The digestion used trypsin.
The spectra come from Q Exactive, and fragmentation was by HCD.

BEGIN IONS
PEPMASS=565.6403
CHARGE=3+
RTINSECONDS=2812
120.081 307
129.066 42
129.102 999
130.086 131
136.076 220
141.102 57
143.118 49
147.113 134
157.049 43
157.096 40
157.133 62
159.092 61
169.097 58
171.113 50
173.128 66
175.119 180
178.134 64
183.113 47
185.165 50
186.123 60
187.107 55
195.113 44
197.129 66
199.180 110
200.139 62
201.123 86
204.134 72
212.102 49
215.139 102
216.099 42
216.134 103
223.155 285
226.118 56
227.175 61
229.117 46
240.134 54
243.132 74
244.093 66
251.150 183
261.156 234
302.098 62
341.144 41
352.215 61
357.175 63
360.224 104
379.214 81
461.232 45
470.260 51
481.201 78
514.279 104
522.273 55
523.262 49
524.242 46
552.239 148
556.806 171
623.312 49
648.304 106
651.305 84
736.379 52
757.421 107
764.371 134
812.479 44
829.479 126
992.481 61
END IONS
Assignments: 129.102 y1-H2O, 130.086 y1-NH3, 147.113 y1, 186.123 y2-H2O, 187.107 y2-NH3, 204.134 y2, 223.155 a2, 244.093 GGE internal, 251.150 b2, 261.156 y3, 302.098 DDA internal, 357.175 GGEL internal, 360.224 y4, 481.201 b4, 524.242 a5, 552.239 b5, 623.312 a6, 651.305 b6, 829.479 y9
Peptide matches:
  HIDDAVSKGGELLVGGK (very strong, 99%)
Chemical formula: C73H123N21O25 | Error: -0.5 ppm | Intensity explained: 46% | Cleavages seen: 9 of 16